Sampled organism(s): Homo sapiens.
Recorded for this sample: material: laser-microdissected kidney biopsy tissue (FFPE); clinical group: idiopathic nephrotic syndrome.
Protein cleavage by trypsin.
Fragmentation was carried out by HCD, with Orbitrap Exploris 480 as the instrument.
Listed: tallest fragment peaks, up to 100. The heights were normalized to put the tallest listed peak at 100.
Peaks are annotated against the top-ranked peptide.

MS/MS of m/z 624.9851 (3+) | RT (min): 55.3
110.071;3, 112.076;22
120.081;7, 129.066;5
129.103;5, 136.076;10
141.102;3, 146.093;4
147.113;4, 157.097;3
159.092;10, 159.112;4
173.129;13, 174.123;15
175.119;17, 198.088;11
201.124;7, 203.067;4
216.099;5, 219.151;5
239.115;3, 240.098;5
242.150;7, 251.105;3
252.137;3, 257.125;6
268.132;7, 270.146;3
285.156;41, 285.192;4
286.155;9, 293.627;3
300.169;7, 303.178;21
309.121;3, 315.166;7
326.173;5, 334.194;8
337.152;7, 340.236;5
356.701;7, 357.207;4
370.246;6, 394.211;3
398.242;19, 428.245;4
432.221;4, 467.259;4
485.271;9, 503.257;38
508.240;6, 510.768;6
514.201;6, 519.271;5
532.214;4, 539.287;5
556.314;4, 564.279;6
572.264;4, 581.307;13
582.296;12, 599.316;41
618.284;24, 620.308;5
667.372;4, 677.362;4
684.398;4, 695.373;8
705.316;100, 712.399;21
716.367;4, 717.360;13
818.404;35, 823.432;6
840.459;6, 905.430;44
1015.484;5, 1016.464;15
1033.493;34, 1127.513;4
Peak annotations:
mz,ion
175.119,y(1) +R
303.178,y(2) +Q
432.221,y(3) +E
503.257,y(4) +A
618.284,y(5) +D
705.316,y(6) +S
818.404,y(7) +I
905.430,y(8) +S
1033.493,y(9) +Q
285.156,b(2) +K[Formyl]Q
398.242,b(3) +I
485.271,b(4) +S
599.316,b(5) +N
712.399,b(6) +L
356.701,b(6)^2
840.459,b(7) +Q
286.155,y(2)-NH3
1015.484,y(9)-H2O
1016.464,y(9)-NH3
508.240,y(9)-H2O^2
268.132,b(2)-NH3
467.259,b(4)-H2O
581.307,b(5)-H2O
695.373,b(6)-NH3
823.432,b(7)-NH3
519.271,b(9)-H2O^2
129.103,a(1)
370.246,a(3)
173.129,internal IS-CO
198.088,internal QS-H2O
201.124,internal IS
203.067,internal SD
216.099,internal QS
242.150,internal QI
257.125,internal QQ
315.166,internal ISN
Proposed sequence: K[Formyl]QISNLQQSISDAEQR [weak, 60%] / [Formyl]-KQISNLQQSISDAEQR [very weak, 30%]
Too few site-determining ions to place the modification firmly.